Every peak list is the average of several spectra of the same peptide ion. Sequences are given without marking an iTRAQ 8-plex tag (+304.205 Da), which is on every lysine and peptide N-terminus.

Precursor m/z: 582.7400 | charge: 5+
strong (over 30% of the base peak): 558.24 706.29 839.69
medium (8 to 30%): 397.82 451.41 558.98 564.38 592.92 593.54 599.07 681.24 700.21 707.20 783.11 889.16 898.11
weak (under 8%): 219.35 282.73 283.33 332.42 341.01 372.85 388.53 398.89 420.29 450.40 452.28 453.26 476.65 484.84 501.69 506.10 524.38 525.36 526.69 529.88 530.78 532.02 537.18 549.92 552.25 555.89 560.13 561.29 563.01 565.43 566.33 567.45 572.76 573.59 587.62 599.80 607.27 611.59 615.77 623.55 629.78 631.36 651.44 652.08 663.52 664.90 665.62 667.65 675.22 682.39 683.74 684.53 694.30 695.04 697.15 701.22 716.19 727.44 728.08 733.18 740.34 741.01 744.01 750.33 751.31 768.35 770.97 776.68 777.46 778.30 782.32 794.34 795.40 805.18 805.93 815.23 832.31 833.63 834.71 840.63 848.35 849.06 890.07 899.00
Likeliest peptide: DFNLPQHPLIESVPNLQVIK (almost certain, 99%)
Mods: only the fixed ones | Formula: C120[13C]14H217N33[15N]2O36 | Intensity explained: 49% | From protein: Small ribosomal subunit protein eS10y (RPS10B, Q9FFS8) | Residues: 26-45 | Stretches of unproven order: D1-N3, P5-V13, P14-Q17
Peak identities:
b4^2+: 397.82
y1: 451.41
y1 iso1: 452.28
y7^2+: 558.24
y2: 564.38
y2 iso1: 565.43
y3: 663.52
b3: 681.24
b3 iso1: 682.39
y16^3+: 706.29
b4: 794.34
b4 iso1: 795.40
b12-18^2+: 839.69
b13-18^2+: 889.16
b13^2+: 898.11

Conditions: In terms of species, the sample is from Arabidopsis thaliana. Fragmentation | CID. Expect fragment mass errors of up to 0.5 m/z.